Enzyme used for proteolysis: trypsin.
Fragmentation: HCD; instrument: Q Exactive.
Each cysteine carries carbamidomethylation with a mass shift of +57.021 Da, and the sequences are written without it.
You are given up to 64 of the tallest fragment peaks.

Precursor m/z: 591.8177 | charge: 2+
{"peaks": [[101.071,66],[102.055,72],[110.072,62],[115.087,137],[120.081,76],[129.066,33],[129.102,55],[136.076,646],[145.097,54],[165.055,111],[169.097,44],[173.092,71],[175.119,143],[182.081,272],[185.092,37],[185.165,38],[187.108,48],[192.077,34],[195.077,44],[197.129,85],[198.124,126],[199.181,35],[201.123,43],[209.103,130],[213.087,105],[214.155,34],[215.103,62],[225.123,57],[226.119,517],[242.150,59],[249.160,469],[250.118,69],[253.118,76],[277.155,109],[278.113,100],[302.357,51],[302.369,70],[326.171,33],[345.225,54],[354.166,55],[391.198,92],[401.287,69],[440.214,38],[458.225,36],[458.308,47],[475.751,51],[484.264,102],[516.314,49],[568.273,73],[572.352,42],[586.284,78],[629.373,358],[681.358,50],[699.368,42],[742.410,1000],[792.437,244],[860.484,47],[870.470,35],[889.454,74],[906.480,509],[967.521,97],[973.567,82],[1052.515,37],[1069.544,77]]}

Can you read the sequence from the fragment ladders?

Neutral mass 1181.621 Da (precursor m/z 591.8177, 2+).

y series, read from the C-terminus, beginning at water plus a proton (19.018):
y1 175.119: +156.101 = R
y3 345.225: +170.106 = maybe A + V, or G + L/I; order not shown
y4 458.308: +113.083 = L/I
y5 572.352: +114.044 = N
y6 629.373: +57.021 = G
y7 792.437: +163.064 = Y
y8 906.480: +114.043 = N
y9 1069.544: +163.064 = Y
From the last y ion to the intact peptide (MH+): 113.08 = L/I

b-ion series, N-terminus onward, starting at 1.007 (a proton):
b2 277.155: +276.148 = maybe L/I + Y; order not shown
b3 391.198: +114.043 = N

Together the steps give LYNYGNL[170.106 Da]R, with each open stretch written as its mass. Mass does not tell L from I, so L stands for either.

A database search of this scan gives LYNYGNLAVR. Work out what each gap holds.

AV weighs 170.106, for the gap of 170.106.
Its calculated mass is 1181.619 Da, and the precursor gives 1181.621.

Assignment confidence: almost certain, 99%
Identified fragments:
| m/z | ion |
|---|---|
| 136.076 | imm(Y) |
| 175.119 | y1+ |
| 249.160 | a2+ |
| 277.155 | b2+ |
| 345.225 | y3+ |
| 391.198 | b3+ |
| 458.308 | y4+ |
| 572.352 | y5+ |
| 629.373 | y6+ |
| 792.437 | y7+ |
| 889.454 | y8-NH3+ |
| 906.480 | y8+ |
| 1052.515 | y9-NH3+ |
| 1069.544 | y9+ |